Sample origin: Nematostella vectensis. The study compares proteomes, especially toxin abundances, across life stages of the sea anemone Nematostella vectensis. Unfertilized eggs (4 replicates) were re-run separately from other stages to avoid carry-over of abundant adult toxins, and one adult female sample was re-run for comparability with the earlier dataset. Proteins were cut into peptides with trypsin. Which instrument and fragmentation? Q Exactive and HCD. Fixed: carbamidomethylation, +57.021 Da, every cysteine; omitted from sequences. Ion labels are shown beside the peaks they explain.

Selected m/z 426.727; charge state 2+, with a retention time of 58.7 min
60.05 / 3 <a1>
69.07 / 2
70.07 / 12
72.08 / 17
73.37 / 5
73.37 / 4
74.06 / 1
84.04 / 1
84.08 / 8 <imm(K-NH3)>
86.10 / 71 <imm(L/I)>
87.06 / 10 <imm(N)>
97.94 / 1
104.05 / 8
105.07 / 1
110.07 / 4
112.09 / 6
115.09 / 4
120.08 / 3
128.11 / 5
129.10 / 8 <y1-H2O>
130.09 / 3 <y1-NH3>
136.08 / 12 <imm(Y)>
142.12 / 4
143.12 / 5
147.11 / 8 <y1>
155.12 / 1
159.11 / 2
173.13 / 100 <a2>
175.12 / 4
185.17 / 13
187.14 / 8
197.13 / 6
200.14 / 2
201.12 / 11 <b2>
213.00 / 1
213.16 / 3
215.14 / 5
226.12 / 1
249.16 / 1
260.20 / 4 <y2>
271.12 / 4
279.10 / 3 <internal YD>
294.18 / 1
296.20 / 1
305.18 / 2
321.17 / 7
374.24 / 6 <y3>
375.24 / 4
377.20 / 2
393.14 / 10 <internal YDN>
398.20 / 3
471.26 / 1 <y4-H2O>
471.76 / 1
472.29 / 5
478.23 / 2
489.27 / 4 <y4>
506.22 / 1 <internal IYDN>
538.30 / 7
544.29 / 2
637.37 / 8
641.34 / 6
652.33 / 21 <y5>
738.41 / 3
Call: SIYDNLK - 95%
Formula: C38H61N9O13 | Theoretical neutral mass: 851.4389 Da | Explained intensity: 60% | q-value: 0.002 | Protein match: ATP synthase subunit d, mitochondrial (NEMVEDRAFT_v1g191692, A7SNG9) | Position in protein: 33-39 | Organism: Nematostella vectensis | Stretches of unproven order: S1-I2
Probably mixed in: ITVYISR, 2+, precursor 426.25. Ions: 175.12 = y1; 215.14 = b2; 375.24 = y3; 538.30 = y4; 637.37 = y5; 738.41 = y6